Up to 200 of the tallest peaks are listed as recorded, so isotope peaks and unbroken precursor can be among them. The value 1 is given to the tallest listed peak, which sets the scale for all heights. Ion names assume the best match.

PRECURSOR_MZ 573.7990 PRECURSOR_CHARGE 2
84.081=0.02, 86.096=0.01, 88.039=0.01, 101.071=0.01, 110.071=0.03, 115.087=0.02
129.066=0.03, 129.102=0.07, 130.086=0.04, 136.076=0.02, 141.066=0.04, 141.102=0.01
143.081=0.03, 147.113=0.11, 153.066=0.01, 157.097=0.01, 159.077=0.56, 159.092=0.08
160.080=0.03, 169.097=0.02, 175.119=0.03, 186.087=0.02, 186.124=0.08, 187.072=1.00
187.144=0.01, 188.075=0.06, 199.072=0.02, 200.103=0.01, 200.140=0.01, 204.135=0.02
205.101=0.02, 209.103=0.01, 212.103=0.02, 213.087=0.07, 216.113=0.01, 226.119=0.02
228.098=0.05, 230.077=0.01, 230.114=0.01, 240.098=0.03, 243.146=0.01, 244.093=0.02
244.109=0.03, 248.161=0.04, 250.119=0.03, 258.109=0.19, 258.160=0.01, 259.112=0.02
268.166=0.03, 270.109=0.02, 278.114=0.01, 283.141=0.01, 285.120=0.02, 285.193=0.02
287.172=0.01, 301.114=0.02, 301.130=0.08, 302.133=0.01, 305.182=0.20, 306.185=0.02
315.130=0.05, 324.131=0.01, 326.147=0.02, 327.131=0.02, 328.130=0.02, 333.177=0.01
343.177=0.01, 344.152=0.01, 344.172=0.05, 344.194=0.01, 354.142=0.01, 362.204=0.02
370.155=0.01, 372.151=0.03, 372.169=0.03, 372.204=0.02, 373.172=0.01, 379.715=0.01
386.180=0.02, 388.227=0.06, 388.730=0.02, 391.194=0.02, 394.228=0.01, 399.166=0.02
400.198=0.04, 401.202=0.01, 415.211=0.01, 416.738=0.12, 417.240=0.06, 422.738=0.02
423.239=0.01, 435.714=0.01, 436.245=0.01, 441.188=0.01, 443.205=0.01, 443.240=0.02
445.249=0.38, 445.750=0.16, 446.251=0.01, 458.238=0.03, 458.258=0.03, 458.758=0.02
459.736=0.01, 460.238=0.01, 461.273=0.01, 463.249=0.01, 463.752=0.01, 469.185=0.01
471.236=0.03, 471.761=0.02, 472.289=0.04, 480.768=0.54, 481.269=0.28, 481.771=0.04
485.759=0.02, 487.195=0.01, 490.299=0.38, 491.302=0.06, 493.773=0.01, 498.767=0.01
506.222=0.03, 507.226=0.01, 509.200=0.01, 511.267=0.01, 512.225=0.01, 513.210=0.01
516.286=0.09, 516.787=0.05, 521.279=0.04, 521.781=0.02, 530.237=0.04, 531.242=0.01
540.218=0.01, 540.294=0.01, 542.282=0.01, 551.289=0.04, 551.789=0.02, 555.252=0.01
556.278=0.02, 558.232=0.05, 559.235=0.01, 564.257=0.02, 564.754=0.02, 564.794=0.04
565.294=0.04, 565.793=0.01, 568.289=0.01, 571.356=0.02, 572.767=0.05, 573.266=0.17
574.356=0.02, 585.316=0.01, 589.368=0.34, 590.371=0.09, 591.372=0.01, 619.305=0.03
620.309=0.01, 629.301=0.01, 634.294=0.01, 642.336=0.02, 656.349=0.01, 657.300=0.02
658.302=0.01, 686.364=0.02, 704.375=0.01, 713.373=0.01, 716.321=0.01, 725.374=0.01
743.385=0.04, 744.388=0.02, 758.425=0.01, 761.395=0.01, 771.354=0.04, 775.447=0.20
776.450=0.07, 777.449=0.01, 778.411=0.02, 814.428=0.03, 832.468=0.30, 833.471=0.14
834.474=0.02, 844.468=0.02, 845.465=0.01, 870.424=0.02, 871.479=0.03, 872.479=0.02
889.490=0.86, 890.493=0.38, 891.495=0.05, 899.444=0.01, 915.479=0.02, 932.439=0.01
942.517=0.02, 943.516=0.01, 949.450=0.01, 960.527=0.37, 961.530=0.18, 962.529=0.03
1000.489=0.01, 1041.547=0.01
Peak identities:
| m/z | ion |
|---|---|
| 84.081 | immonium K-17 |
| 88.039 | a1 |
| 101.071 | int AG-28 |
| 115.087 | int AA-28 |
| 129.066 | int AG |
| 129.102 | y1-18 |
| 130.086 | y1-17 |
| 143.081 | int AA |
| 147.113 | y1 |
| 159.077 | a2 |
| 159.092 | immonium W |
| 160.080 | a2 13C |
| 186.087 | int AGG |
| 187.072 | b2 |
| 188.075 | b2 13C |
| 200.103 | int AAG |
| 216.113 | int GW-28 |
| 230.114 | a3 |
| 240.098 | b3-18 |
| 243.146 | int K(cam)G |
| 244.109 | int GW |
| 248.161 | y2 |
| 258.109 | b3 |
| 259.112 | b3 13C |
| 285.193 | int VK(cam) |
| 287.172 | y3-18 |
| 301.130 | int GGW |
| 302.133 | int GGW 13C |
| 305.182 | y3 |
| 306.185 | y3 13C |
| 315.130 | b4 |
| 343.177 | int GWV |
| 344.194 | int K(cam)GT |
| 354.142 | b5-18 |
| 372.151 | b5 |
| 372.169 | int AGGW |
| 373.172 | int AGGW 13C |
| 379.715 | y6-17^2 |
| 388.227 | y6^2 |
| 388.730 | y6^2 13C |
| 400.198 | int GGWV |
| 401.202 | int GGWV 13C |
| 416.738 | y7^2 |
| 417.240 | y7^2 13C |
| 436.245 | y8-18^2 |
| 445.249 | y8^2 |
| 445.750 | y8^2 13C |
| 446.251 | y8^2 13C2 |
| 471.761 | y9-18^2 |
| 472.289 | y4-18 |
| 480.768 | y9^2 |
| 481.269 | y9^2 13C |
| 481.771 | y9^2 13C2 |
| 490.299 | y4 |
| 491.302 | y4 13C |
| 516.286 | y10^2 |
| 516.787 | y10^2 13C |
| 530.237 | a6 |
| 531.242 | a6 13C |
| 540.218 | b6-18 |
| 558.232 | b6 |
| 559.235 | b6 13C |
| 564.794 | precursor-18^2 |
| 565.294 | precursor-18^2 13C |
| 565.793 | precursor-18^2 13C2 |
| 571.356 | y5-18 |
| 589.368 | y5 |
| 590.371 | y5 13C |
| 591.372 | y5 13C2 |
| 629.301 | a7 |
| 657.300 | b7 |
| 658.302 | b7 13C |
| 758.425 | y6-17 |
| 775.447 | y6 |
| 776.450 | y6 13C |
| 777.449 | y6 13C2 |
| 832.468 | y7 |
| 833.471 | y7 13C |
| 834.474 | y7 13C2 |
| 871.479 | y8-18 |
| 872.479 | y8-18 13C |
| 889.490 | y8 |
| 890.493 | y8 13C |
| 891.495 | y8 13C2 |
| 899.444 | b9 |
| 942.517 | y9-18 |
| 943.516 | y9-18 13C |
| 960.527 | y9 |
| 961.530 | y9 13C |
| 962.529 | y9 13C2 |
| 1000.489 | b10 |
Likeliest peptide: DAAGGWVK(cam)GTK
ID confidence: 75%
Other contenders: none in contention

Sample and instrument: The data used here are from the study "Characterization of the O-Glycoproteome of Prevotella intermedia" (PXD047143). Species sampled: Prevotella intermedia ATCC 25611 = DSM 20706. Cleaved with trypsin. The peptides were measured on Orbitrap Fusion Lumos.